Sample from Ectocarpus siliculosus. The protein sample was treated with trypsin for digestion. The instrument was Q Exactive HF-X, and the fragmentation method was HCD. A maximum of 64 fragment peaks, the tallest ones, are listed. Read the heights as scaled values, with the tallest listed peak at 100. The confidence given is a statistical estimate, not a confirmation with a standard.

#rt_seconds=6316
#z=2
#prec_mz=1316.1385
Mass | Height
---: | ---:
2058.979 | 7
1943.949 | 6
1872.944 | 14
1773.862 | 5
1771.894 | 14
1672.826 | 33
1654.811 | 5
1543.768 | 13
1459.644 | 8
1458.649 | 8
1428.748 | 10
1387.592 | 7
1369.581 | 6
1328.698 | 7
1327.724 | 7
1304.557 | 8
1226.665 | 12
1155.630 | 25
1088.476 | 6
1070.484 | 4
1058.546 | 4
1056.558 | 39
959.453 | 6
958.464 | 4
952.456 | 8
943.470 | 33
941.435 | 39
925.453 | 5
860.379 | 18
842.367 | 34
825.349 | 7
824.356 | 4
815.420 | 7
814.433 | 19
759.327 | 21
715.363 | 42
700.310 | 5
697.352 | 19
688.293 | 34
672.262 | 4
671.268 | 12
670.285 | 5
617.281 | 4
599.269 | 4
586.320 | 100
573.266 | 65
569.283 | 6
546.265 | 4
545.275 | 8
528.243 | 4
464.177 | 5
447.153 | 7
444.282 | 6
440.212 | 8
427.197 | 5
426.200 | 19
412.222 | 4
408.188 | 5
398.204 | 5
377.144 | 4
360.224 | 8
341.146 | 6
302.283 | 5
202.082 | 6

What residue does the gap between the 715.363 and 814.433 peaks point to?
The spacing comes out at 99.070. That corresponds to valine (V), residue mass 99.068.

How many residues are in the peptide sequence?
A total of 24 residues.

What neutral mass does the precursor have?
2630.262 Da [(m/z − 1.00728) × 2].

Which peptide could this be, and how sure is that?
[Gln->pyro-Glu]-QLSNFDATVEDTTAVLEVEPENVK
Confidence: 99%

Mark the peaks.
360.22 (y3), 586.32 (y5), 715.36 (y6), 814.43 (y7), 943.47 (y8), 1056.56 (y9), 1155.63 (y10), 1226.67 (y11), 1327.72 (y12), 1428.75 (y13), 1543.77 (y14), 1672.83 (y15), 1771.89 (y16), 1872.94 (y17), 1943.95 (y18), 2058.98 (y19), 426.20 (b4), 573.27 (b5), 688.29 (b6), 759.33 (b7), 860.38 (b8), 959.45 (b9), 1088.48 (b10), 1304.56 (b12), 569.28 (y5-NH3), 697.35 (y6-H2O), 925.45 (y8-H2O), 1654.81 (y15-H2O), 408.19 (b4-H2O), 670.29 (b6-H2O), 671.27 (b6-NH3), 842.37 (b8-H2O), 941.44 (b9-H2O), 1070.48 (b10-H2O), 1387.59 (b13-H2O), 1458.65 (b14-H2O), 1459.64 (b14-NH3), 398.20 (a4), 545.28 (a5), 202.08 (int. SN), 341.15 (int. PEN), 377.14 (int. NFD), 440.21 (int. PENV), 464.18 (int. SNFD)

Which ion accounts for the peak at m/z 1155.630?
m/z 1155.630 is identified as y10, representing the last 10 residues (VLEVEPENVK), charge 1+.